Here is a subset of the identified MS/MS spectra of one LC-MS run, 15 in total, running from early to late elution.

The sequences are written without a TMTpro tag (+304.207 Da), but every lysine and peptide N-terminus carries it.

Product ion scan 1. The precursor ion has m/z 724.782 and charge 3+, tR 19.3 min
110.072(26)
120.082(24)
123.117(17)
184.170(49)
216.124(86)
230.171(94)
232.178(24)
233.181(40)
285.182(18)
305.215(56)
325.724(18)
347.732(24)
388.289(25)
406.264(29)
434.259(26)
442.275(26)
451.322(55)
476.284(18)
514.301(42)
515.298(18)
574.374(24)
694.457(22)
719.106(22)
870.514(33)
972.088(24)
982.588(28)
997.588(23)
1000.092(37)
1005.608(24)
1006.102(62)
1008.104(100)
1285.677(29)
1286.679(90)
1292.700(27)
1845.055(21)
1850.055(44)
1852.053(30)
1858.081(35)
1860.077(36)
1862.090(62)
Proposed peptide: EILKEQESRK 0.90
Explained peaks: 451.322 [y1+], 694.457 [y3+], 347.732 [y3++], 476.284 [y5++], 434.259 [b1+], 406.264 [a1+], 719.106 [p-NH3+++], 305.215 [cleaved tag]

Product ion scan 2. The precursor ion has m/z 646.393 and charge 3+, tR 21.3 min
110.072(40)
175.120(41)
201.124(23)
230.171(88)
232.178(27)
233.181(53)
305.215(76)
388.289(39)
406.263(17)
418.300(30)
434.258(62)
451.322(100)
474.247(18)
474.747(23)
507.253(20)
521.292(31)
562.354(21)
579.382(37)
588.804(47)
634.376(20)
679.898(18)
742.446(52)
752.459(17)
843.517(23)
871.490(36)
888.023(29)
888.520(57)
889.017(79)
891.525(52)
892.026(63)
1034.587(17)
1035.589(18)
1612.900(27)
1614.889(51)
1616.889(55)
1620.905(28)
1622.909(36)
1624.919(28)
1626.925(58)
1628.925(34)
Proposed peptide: ESLKEYQK 0.99
Explained peaks: 451.322 [y1+], 579.382 [y2+], 742.446 [y3+], 871.490 [y4+], 752.459 [y7++], 434.258 [b1+], 521.292 [b2+], 634.376 [b3+], 679.898 [b6++], 562.354 [y2-NH3+], 406.263 [a1+], 305.215 [cleaved tag]

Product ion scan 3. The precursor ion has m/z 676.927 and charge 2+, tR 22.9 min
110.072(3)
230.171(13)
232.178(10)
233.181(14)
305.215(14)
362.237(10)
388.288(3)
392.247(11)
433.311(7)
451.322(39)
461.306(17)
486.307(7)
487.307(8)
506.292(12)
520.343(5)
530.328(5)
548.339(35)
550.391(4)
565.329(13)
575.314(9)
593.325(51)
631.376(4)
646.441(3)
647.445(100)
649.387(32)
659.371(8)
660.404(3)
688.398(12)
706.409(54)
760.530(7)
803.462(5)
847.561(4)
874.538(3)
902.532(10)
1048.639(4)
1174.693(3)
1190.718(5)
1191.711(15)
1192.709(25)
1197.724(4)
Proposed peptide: SNSLPVK 0.99
Explained peaks: 451.322 [y1+], 550.391 [y2+], 647.445 [y3+], 760.530 [y4+], 847.561 [y5+], 392.247 [b1+], 506.292 [b2+], 593.325 [b3+], 706.409 [b4+], 803.462 [b5+], 902.532 [b6+], 433.311 [y1-H2O+], 575.314 [b3-H2O+], 688.398 [b4-H2O+], 565.329 [a3+], 874.538 [a6+], 305.215 [cleaved tag]

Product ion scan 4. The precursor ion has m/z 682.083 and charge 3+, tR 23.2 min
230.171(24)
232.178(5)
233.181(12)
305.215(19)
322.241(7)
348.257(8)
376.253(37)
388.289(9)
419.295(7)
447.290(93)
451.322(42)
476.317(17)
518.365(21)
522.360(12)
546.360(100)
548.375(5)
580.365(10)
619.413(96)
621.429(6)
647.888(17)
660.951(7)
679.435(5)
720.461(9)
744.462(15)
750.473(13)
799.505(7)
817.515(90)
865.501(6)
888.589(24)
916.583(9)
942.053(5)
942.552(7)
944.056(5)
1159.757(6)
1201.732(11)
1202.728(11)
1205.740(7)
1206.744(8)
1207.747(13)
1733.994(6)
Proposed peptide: NKQSLDAVEK 0.90
Explained peaks: 451.322 [y1+], 580.365 [y2+], 679.435 [y3+], 750.473 [y4+], 865.501 [y5+], 647.888 [b6++], 305.215 [cleaved tag]
Likely interfering peptide: AAVPTPAK [z=2] - 447.290 [b2+], 522.360 [y2+], 546.360 [b3+], 619.413 [y3+], 720.461 [y4+], 744.462 [b5+], 817.515 [y5+], 916.583 [y6+]

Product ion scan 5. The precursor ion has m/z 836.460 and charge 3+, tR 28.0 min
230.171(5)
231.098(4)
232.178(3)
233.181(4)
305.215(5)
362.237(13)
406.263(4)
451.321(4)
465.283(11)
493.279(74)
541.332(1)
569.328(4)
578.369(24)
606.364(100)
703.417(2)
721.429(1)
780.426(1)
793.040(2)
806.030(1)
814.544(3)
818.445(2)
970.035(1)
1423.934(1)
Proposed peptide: TYPNSQEAENWKK 0.90
Explained peaks: 451.321 [y1+], 970.035 [y11++], 406.263 [b1+], 569.328 [b2+], 780.426 [b4+], 541.332 [a2+], 305.215 [cleaved tag]

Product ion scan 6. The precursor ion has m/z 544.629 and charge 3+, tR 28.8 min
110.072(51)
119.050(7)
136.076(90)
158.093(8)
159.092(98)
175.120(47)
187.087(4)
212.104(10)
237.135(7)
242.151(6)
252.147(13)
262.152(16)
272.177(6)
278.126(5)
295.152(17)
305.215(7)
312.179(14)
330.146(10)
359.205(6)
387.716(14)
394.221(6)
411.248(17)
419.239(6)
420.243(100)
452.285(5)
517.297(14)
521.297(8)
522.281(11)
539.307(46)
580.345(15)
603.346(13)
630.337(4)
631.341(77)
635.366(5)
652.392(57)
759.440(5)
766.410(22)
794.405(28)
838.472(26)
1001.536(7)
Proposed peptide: DPNYWIQVHR 0.99
Explained peaks: 175.120 [y1+], 312.179 [y2+], 411.248 [y3+], 539.307 [y4+], 652.392 [y5+], 838.472 [y6+], 1001.536 [y7+], 420.243 [b1+], 517.297 [b2+], 631.341 [b3+], 794.405 [b4+], 158.093 [y1-NH3+], 295.152 [y2-NH3+], 394.221 [y3-NH3+], 521.297 [y4-H2O+], 522.281 [y4-NH3+], 635.366 [y5-NH3+], 603.346 [a3+], 766.410 [a4+], 212.104 [internal PN], 237.135 [internal VH], 242.151 [internal IQ], 110.072 [imm H], 136.076 [imm Y], 159.092 [imm W], 305.215 [cleaved tag]

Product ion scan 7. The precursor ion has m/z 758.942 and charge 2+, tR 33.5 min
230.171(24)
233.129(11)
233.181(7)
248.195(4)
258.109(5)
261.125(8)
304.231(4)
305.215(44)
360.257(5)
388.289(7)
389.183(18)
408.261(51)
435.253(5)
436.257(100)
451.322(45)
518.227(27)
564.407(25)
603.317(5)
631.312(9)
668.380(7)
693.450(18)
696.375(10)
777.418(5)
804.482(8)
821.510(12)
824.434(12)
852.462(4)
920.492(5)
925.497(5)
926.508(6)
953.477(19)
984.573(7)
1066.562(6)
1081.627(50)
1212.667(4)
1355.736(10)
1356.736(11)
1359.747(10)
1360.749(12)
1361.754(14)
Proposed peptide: MPYQEIK 0.99
Explained peaks: 451.322 [y1+], 564.407 [y2+], 693.450 [y3+], 821.510 [y4+], 984.573 [y5+], 1081.627 [y6+], 436.257 [b1+], 696.375 [b3+], 824.434 [b4+], 953.477 [b5+], 1066.562 [b6+], 804.482 [y4-NH3+], 408.261 [a1+], 668.380 [a3+], 233.129 [internal PY-CO], 258.109 [internal QE], 261.125 [internal PY], 389.183 [internal PYQ], 518.227 [internal PYQE], 631.312 [internal PYQEI], 305.215 [cleaved tag]

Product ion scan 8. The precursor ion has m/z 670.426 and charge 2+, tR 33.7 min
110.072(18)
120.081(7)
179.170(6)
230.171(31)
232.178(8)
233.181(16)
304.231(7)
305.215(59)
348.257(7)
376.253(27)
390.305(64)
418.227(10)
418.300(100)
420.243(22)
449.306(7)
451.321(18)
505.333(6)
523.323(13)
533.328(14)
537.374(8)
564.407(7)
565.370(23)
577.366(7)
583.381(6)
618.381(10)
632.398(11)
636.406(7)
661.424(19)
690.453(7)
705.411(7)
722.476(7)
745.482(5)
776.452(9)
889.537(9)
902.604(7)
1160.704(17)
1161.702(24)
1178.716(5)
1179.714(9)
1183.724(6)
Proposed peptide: ALESALK 0.85; alternatively DIVSGLK 0.05
Different peptides fit this precursor.
Explained peaks under the best match: 451.321 [y1+], 564.407 [y2+], 722.476 [y4+], 376.253 [b1+], 618.381 [b3+], 705.411 [b4+], 776.452 [b5+], 889.537 [b6+], 348.257 [a1+], 661.424 [p-H2O++], 305.215 [cleaved tag]

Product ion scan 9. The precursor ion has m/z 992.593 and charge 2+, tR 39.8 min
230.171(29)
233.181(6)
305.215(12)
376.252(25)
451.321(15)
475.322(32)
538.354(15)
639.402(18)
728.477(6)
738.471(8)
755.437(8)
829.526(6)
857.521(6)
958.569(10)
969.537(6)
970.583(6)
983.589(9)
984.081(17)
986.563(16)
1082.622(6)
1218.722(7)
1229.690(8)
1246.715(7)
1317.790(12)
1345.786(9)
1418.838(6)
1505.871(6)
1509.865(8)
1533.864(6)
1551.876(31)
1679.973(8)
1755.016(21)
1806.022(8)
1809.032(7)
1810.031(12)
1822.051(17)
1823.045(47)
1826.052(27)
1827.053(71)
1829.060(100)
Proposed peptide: AVPREELFVTSK 0.99
Explained peaks: 451.321 [y1+], 538.354 [y2+], 639.402 [y3+], 738.471 [y4+], 1509.865 [y10+], 755.437 [y10++], 376.252 [b1+], 475.322 [b2+], 728.477 [b4+], 857.521 [b5+], 986.563 [b6+], 1246.715 [b8+], 1345.786 [b9+], 1533.864 [b11+], 969.537 [b6-NH3+], 1082.622 [b7-NH3+], 1229.690 [b8-NH3+], 829.526 [a5+], 958.569 [a6+], 1218.722 [a8+], 1317.790 [a9+], 1505.871 [a11+], 983.589 [p-H2O++], 984.081 [p-NH3++], 305.215 [cleaved tag]

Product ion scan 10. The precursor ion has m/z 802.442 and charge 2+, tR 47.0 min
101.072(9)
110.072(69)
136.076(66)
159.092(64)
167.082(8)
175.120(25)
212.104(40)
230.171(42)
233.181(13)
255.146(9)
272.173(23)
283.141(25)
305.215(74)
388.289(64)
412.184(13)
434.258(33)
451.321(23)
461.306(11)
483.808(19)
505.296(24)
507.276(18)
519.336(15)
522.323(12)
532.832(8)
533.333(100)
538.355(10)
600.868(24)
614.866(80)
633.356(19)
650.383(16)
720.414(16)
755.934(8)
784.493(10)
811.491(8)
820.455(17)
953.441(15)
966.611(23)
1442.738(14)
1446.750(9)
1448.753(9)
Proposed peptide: SDWMELSK 0.90
Explained peaks: 451.321 [y1+], 538.355 [y2+], 507.276 [b2+], 953.441 [b5+], 159.092 [imm W], 305.215 [cleaved tag]

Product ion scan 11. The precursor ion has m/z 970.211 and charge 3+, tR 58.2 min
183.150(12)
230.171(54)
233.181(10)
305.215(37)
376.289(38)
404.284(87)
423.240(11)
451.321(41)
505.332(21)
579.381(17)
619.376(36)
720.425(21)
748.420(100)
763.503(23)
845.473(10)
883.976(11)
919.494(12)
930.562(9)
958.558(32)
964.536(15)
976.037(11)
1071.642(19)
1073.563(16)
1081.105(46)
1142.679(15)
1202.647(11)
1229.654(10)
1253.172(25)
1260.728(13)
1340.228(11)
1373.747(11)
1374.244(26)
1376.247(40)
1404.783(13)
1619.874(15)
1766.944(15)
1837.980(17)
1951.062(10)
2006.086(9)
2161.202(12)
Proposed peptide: VTNEPILAFSQGSPERDALQK 0.99
Explained peaks: 451.321 [y1+], 579.381 [y2+], 763.503 [y4+], 1260.728 [y8+], 1404.783 [y10+], 1619.874 [y12+], 1766.944 [y13+], 883.976 [y13++], 1837.980 [y14+], 919.494 [y14++], 1951.062 [y15+], 976.037 [y15++], 2161.202 [y17+], 1081.105 [y17++], 1202.647 [y19++], 1253.172 [y20++], 404.284 [b1+], 505.332 [b2+], 619.376 [b3+], 748.420 [b4+], 845.473 [b5+], 958.558 [b6+], 1071.642 [b7+], 1142.679 [b8+], 1073.563 [b17++], 1229.654 [b20++], 376.289 [a1+], 720.425 [a4+], 930.562 [a6+], 964.536 [p-NH3+++], 305.215 [cleaved tag]

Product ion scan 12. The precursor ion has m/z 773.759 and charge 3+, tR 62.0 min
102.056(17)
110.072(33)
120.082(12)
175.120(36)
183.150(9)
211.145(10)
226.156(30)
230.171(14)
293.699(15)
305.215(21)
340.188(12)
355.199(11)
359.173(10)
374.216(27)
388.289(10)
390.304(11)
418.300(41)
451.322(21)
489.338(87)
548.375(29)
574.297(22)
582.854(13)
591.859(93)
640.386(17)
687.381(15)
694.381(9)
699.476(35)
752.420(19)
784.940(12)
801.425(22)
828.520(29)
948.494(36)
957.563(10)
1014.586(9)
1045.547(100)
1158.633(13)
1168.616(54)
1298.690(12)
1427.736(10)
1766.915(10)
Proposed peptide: IAPLEEGM[+15.9949]LPFNLAEAQR 0.90
Explained peaks: 175.120 [y1+], 374.216 [y3+], 574.297 [y5+], 687.381 [y6+], 801.425 [y7+], 948.494 [y8+], 1045.547 [y9+], 1158.633 [y10+], 418.300 [b1+], 489.338 [b2+], 699.476 [b4+], 828.520 [b5+], 957.563 [b6+], 1014.586 [b7+], 1298.690 [y12-CH4SO+], 1427.736 [y13-CH4SO+], 1766.915 [y16-CH4SO+], 390.304 [a1+], 752.420 [p-CH4SO+++], 183.150 [internal PL-CO], 211.145 [internal PL], 340.188 [internal PLE], 359.173 [internal PFN], 102.056 [imm E], 120.082 [imm F], 305.215 [cleaved tag]

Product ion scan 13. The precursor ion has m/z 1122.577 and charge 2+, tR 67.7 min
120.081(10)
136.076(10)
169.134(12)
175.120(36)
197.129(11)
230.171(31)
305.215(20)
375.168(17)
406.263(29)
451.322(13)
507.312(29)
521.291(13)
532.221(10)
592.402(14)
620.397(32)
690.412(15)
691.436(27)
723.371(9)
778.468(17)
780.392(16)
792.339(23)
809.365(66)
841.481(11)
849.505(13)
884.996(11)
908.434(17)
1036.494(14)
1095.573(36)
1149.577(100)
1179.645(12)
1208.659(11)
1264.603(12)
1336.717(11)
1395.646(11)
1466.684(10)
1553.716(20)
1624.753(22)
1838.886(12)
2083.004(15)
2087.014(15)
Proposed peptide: TTLASAMDIQVPYNMER 0.99
Explained peaks: 175.120 [y1+], 809.365 [y6+], 908.434 [y7+], 1036.494 [y8+], 1149.577 [y9+], 1264.603 [y10+], 1395.646 [y11+], 1466.684 [y12+], 1553.716 [y13+], 1624.753 [y14+], 1838.886 [y16+], 406.263 [b1+], 507.312 [b2+], 620.397 [b3+], 691.436 [b4+], 778.468 [b5+], 849.505 [b6+], 1095.573 [b8+], 1208.659 [b9+], 1336.717 [b10+], 532.221 [y4-NH3+], 792.339 [y6-NH3+], 592.402 [a3+], 169.134 [internal VP-CO], 197.129 [internal VP], 375.168 [internal PYN], 136.076 [imm Y], 305.215 [cleaved tag]

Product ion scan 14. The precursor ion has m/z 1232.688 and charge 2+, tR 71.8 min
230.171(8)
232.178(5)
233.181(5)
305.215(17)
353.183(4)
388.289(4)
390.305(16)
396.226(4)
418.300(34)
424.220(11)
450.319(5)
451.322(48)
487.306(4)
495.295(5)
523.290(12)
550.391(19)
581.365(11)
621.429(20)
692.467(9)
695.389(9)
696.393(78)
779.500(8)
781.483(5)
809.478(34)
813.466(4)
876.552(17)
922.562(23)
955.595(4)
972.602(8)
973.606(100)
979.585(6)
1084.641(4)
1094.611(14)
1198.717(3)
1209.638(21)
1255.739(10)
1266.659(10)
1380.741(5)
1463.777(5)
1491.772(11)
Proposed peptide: IYDILGDDGPQPPSAAVK 0.99
Explained peaks: 451.322 [y1+], 550.391 [y2+], 621.429 [y3+], 692.467 [y4+], 779.500 [y5+], 876.552 [y6+], 973.606 [y7+], 1198.717 [y9+], 1255.739 [y10+], 418.300 [b1+], 581.365 [b2+], 696.393 [b3+], 809.478 [b4+], 922.562 [b5+], 979.585 [b6+], 1094.611 [b7+], 1209.638 [b8+], 1266.659 [b9+], 1491.772 [b11+], 955.595 [y7-H2O+], 1084.641 [y8-NH3+], 390.305 [a1+], 781.483 [a4+], 1463.777 [a11+], 353.183 [internal PPSA], 424.220 [internal PPSAA], 523.290 [internal PPSAAV], 305.215 [cleaved tag]

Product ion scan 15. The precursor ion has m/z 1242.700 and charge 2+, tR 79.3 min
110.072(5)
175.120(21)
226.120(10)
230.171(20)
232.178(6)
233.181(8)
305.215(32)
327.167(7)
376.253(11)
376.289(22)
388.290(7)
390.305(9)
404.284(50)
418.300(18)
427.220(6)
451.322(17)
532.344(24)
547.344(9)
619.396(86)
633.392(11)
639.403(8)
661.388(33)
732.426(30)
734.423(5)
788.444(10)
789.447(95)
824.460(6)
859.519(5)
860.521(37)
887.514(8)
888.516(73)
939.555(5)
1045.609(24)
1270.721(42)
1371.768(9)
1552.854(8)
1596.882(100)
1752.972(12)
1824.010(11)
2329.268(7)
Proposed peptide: VQEAGVPQTPQPLTDAFLLR 0.99
Explained peaks: 175.120 [y1+], 619.396 [y5+], 734.423 [y6+], 1045.609 [y9+], 1270.721 [y11+], 1371.768 [y12+], 1596.882 [y14+], 1752.972 [y16+], 1824.010 [y17+], 404.284 [b1+], 532.344 [b2+], 661.388 [b3+], 732.426 [b4+], 789.447 [b5+], 888.516 [b6+], 376.289 [a1+], 633.392 [a3+], 860.521 [a6+], 226.120 [internal PQ], 327.167 [internal PQT], 427.220 [internal PLTD], 305.215 [cleaved tag]

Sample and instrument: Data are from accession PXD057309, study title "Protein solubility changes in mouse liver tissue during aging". In terms of species, the sample is from Mus musculus. Sample conditions: run type: fraction series; material: liver; fraction: 48. The proteins underwent trypsin digestion. How were the spectra acquired? On Orbitrap Exploris 480, using HCD.